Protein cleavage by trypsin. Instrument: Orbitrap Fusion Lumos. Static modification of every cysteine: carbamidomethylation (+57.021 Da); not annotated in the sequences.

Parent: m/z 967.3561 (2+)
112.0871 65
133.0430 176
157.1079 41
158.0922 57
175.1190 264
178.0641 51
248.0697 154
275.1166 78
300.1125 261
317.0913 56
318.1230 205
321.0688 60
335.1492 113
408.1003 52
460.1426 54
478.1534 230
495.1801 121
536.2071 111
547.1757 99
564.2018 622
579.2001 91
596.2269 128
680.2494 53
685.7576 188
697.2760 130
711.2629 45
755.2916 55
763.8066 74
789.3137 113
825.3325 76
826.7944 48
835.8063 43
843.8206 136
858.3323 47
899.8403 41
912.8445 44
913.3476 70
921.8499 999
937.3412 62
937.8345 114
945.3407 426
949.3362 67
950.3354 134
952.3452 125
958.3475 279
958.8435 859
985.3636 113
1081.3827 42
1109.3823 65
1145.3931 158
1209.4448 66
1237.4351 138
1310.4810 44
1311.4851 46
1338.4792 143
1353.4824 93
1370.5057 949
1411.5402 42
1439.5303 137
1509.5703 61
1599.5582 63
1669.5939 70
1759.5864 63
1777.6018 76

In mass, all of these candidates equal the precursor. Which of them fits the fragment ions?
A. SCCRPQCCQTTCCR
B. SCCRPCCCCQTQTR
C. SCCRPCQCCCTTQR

The answer is A, SCCRPQCCQTTCCR. Number of matched b and y ions: 23 for A, 9 for B and 13 for C.

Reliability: 99%
Fragment assignments: 112.0871 is imm R-NH3, 133.0430 is imm C(cam), 157.1079 is y1-H2O, 158.0922 is y1-NH3, 175.1190 is y1, 248.0697 is b2, 318.1230 is y2-NH3, 321.0688 is internal-CC, 335.1492 is y2, 408.1003 is b3, 478.1534 is y3-NH3, 495.1801 is y3, 536.2071 is a4, 547.1757 is b4-NH3, 564.2018 is b4, 579.2001 is y4-NH3, 596.2269 is y4, 680.2494 is y5-NH3, 685.7576 is y10^2, 697.2760 is y5, 711.2629 is b11-H2O^2, 755.2916 is y11-NH3^2, 763.8066 is y11^2, 789.3137 is b6, 825.3325 is y6, 843.8206 is y12^2, 949.3362 is b7, 958.3475 is prec-H2O^2, 958.8435 is prec-NH3^2, 985.3636 is y7, 1081.3827 is a8, 1109.3823 is b8, 1145.3931 is y8, 1209.4448 is a9, 1237.4351 is b9, 1310.4810 is a10, 1311.4851 is a10 iso1, 1338.4792 is b10, 1353.4824 is y10-NH3, 1370.5057 is y10, 1411.5402 is a11, 1439.5303 is b11, 1509.5703 is y11-NH3, 1599.5582 is b12, 1759.5864 is b13